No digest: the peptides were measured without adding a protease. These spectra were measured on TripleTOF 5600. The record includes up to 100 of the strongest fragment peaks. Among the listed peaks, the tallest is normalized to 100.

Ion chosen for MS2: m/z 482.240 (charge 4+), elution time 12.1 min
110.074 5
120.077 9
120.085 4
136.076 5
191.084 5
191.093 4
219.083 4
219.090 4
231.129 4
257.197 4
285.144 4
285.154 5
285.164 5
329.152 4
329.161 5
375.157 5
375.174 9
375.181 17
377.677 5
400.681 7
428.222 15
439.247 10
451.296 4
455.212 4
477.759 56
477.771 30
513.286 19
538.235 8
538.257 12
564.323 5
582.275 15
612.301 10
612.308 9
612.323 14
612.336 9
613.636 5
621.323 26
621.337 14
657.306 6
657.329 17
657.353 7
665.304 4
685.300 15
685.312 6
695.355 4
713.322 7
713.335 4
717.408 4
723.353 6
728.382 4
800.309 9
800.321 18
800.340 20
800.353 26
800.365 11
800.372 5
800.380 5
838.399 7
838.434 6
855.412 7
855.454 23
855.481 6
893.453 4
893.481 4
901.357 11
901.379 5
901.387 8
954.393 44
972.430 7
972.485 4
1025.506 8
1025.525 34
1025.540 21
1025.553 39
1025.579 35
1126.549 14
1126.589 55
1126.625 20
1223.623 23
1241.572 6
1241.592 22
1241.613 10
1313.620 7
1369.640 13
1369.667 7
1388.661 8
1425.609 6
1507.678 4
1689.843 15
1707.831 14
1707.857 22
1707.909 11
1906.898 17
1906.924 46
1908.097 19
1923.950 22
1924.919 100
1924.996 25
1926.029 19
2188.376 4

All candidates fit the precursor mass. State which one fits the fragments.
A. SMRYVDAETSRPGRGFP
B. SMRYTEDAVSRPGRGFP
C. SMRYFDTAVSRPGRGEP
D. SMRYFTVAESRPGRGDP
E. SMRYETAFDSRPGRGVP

Result: C, SMRYFDTAVSRPGRGEP. The number of matched b and y ions is 5 for A, 6 for B, 19 for C, 8 for D and 5 for E.

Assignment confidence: 0.99
Assigned peaks: y9(2+) (477.759), y11 (1126.589), y10 (1025.553), y12(2+) (621.323), y12-H2O (1223.623), y8 (855.454), y15 (1707.857), b6 (800.340), y10(2+) (513.286), b3 (375.181), y15-H2O (1689.843), y8(2+) (428.222), y12 (1241.613), y6 (612.308), b4 (538.235), b7 (901.387), b8 (972.430), b6(2+) (400.681), b5 (685.312), a2 (191.084), y16(3+) (613.636), imm Y (136.076), b2 (219.083)